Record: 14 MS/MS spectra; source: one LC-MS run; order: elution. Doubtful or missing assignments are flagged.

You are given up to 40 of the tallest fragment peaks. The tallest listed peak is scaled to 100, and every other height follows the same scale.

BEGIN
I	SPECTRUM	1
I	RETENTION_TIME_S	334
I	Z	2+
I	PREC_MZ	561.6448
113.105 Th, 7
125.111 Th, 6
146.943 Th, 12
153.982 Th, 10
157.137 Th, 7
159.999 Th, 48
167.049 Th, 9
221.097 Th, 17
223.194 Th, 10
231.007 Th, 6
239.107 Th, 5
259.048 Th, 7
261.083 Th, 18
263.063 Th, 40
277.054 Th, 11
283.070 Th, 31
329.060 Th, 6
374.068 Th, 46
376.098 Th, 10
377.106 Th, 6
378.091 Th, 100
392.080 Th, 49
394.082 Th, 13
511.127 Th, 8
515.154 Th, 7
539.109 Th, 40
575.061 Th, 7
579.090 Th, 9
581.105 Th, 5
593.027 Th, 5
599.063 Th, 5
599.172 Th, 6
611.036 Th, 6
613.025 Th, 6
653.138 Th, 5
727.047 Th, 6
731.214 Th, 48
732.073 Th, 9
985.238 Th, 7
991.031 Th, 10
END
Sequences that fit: no reliable match

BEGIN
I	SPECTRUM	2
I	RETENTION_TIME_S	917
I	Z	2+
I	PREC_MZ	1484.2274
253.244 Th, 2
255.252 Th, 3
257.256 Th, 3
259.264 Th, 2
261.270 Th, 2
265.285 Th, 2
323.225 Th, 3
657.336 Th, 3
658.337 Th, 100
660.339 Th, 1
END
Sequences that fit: no confident match

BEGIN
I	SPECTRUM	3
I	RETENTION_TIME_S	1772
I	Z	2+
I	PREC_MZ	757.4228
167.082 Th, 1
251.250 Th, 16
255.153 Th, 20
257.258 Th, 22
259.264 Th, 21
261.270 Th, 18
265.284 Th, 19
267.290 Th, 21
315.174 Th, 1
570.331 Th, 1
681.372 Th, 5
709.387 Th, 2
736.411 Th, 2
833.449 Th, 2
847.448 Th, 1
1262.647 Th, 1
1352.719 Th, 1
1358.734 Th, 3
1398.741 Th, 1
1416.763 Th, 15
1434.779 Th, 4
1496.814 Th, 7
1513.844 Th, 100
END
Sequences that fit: unassigned

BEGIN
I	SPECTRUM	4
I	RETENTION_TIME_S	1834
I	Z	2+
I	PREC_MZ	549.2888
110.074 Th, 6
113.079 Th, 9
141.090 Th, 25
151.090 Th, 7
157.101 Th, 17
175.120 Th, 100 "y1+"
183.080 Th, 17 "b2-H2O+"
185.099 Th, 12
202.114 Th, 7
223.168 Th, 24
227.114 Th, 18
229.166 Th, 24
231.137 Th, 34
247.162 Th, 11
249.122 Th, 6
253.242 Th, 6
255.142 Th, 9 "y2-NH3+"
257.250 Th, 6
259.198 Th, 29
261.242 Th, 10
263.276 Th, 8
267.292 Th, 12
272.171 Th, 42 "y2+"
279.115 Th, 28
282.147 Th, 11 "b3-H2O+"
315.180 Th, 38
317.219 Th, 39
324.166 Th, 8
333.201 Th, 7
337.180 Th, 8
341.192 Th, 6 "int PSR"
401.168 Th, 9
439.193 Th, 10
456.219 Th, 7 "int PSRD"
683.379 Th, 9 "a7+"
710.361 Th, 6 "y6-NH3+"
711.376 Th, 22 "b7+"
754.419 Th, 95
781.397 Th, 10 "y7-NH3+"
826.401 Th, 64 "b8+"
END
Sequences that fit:
- [Acetyl]-ASVAPSRDPR, 55%
- none of these, 45%

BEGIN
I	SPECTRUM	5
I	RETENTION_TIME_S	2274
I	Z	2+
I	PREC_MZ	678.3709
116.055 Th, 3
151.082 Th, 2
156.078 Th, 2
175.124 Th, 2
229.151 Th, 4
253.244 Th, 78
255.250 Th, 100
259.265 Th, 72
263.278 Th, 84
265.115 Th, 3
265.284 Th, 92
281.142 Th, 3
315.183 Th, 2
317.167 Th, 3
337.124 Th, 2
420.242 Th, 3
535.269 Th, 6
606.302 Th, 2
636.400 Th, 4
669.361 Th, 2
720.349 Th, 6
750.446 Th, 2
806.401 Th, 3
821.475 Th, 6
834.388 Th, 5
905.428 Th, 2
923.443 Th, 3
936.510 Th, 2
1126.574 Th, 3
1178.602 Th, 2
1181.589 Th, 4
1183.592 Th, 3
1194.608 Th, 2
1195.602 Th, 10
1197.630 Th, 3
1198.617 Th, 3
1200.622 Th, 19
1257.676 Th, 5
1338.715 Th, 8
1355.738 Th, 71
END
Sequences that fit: none found

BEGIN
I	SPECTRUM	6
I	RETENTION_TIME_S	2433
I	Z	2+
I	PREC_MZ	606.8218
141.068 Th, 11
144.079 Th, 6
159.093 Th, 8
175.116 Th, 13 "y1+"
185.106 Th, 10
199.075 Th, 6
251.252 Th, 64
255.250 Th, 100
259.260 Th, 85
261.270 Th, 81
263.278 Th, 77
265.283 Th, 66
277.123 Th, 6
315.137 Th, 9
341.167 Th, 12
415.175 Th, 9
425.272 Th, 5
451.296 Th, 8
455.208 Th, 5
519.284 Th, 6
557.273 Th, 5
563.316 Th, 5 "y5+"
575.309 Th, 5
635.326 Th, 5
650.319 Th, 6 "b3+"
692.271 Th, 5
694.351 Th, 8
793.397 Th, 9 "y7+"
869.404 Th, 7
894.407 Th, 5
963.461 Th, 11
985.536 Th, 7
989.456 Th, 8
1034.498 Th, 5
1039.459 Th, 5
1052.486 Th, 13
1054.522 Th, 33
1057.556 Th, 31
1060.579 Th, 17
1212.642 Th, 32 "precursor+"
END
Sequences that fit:
- [TMTpro]-DTEISSTR, 30%
- none of these, 70%

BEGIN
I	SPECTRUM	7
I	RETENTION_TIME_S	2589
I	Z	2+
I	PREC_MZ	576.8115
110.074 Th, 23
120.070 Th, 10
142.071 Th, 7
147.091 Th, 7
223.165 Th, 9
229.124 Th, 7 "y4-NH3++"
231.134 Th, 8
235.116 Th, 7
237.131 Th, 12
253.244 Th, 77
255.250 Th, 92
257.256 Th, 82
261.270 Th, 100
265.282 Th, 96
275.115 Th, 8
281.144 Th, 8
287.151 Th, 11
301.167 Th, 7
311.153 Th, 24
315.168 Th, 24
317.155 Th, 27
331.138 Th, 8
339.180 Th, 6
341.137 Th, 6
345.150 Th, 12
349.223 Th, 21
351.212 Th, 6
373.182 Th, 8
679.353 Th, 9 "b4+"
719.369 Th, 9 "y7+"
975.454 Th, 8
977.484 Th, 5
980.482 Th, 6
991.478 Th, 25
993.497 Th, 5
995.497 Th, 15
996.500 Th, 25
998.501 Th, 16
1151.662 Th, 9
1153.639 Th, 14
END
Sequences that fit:
- [TMTpro]-ESASLADR, 50%
- none of these, 50%

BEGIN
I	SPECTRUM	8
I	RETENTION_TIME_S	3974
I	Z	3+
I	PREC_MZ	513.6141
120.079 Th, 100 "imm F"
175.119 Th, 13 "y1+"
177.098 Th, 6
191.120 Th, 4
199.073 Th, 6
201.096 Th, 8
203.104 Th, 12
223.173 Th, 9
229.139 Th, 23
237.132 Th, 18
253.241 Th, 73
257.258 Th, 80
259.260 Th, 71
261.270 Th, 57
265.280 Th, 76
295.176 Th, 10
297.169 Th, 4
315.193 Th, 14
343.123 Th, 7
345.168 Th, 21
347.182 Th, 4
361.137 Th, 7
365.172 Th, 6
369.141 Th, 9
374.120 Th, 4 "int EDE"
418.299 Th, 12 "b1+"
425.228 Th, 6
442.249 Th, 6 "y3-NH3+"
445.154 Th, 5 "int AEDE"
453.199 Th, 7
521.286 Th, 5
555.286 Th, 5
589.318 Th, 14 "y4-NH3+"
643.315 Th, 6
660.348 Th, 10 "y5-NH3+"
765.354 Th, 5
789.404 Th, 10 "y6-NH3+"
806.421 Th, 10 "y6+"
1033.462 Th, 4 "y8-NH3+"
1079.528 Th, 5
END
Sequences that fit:
- [TMTpro]-LAEDEAFQRR, 65%
- none of these, 35%

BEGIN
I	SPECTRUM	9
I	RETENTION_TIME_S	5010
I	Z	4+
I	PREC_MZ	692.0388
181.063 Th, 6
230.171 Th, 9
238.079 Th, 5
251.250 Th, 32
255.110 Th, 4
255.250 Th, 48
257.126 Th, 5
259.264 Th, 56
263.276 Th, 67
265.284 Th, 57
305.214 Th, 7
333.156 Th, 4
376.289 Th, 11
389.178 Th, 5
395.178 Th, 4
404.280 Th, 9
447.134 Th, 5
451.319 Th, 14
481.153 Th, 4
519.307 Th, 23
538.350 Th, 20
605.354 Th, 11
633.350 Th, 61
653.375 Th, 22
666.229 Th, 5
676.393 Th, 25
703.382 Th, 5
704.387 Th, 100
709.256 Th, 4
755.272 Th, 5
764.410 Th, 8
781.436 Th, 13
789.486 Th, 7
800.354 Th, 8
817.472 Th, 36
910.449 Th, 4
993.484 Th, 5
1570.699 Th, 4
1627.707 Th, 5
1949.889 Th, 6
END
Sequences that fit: none found

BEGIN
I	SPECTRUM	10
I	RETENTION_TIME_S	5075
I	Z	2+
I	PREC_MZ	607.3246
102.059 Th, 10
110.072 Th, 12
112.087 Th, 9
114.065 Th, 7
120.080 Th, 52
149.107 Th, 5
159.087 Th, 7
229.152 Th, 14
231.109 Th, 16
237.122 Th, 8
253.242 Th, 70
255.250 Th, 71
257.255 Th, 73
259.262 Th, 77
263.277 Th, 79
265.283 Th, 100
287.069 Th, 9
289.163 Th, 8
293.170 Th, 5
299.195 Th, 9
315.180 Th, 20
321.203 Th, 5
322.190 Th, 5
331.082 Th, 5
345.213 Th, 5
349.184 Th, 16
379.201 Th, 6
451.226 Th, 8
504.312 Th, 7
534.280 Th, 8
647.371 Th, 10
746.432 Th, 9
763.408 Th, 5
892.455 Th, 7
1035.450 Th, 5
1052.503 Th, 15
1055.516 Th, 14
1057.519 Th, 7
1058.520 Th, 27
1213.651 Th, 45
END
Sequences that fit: no confident match

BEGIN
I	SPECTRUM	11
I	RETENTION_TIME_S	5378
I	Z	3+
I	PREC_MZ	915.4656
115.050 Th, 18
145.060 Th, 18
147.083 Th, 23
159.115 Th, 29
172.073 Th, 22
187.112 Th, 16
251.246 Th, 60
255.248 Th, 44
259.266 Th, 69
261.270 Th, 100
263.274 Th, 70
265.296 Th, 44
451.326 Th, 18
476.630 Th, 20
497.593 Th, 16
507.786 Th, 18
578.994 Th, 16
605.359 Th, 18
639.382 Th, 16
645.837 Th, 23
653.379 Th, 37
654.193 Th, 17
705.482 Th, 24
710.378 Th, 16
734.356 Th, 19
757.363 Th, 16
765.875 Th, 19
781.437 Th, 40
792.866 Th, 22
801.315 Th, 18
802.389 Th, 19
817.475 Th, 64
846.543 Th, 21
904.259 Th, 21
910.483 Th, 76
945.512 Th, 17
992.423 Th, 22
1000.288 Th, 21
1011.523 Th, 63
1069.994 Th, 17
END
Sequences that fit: unidentified

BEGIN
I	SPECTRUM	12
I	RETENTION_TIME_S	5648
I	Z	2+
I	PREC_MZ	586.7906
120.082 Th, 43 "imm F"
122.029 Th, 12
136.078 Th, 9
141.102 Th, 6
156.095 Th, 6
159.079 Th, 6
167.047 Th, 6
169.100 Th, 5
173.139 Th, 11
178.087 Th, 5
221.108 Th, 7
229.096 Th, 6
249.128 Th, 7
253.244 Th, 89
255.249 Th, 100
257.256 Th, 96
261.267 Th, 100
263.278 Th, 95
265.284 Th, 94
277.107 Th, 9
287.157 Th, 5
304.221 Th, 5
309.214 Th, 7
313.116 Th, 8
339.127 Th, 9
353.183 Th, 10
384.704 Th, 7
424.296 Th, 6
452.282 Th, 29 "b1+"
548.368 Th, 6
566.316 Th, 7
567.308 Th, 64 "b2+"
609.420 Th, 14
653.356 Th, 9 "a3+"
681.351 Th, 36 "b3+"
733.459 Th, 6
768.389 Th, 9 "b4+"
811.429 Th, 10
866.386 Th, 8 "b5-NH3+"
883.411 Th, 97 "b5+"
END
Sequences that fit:
- [TMTpro]-FDNSDLSA, 45%
- none of these, 55%

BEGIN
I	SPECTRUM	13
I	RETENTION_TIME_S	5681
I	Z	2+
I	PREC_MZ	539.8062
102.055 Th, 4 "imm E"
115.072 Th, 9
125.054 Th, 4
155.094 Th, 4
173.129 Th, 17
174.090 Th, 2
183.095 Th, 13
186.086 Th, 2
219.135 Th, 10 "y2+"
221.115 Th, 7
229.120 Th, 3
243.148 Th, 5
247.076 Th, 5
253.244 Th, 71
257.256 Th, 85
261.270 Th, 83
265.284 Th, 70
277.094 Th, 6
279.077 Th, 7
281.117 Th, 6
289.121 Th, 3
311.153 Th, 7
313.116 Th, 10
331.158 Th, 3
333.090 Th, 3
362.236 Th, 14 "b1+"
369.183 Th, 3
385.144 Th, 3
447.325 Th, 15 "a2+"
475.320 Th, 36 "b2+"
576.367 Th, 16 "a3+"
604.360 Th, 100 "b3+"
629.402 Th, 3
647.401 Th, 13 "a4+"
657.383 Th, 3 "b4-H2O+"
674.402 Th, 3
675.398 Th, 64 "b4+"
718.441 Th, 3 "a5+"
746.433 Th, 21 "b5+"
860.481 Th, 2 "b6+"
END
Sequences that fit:
- [TMTpro]-GLEAANSL, 70%
- none of these, 30%

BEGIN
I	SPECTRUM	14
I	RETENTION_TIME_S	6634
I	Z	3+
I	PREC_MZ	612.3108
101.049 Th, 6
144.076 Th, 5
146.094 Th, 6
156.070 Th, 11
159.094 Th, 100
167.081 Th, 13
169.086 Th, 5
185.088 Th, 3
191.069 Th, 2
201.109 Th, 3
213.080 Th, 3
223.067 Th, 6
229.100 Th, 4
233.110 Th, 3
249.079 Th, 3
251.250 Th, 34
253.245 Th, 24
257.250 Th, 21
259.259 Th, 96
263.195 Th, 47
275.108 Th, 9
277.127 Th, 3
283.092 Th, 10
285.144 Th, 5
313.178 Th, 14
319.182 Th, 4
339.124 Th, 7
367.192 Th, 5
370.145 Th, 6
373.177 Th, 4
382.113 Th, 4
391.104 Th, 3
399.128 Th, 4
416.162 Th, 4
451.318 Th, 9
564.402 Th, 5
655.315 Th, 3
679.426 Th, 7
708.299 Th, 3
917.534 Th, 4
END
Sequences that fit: unassigned

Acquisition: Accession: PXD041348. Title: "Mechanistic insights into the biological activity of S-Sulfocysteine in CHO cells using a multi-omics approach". Sample from Cricetulus griseus. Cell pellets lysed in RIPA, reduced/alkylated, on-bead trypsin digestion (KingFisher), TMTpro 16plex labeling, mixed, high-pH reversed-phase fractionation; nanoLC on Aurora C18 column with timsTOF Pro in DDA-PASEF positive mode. Recorded for this sample: run type: fraction series; strain: CHO-K1 GS; material: cells; extract: tryptic peptides, high pH reversed-phase fraction; fraction: fraction 1. Digestion: trypsin. Mass spectrometer used: timsTOF Pro.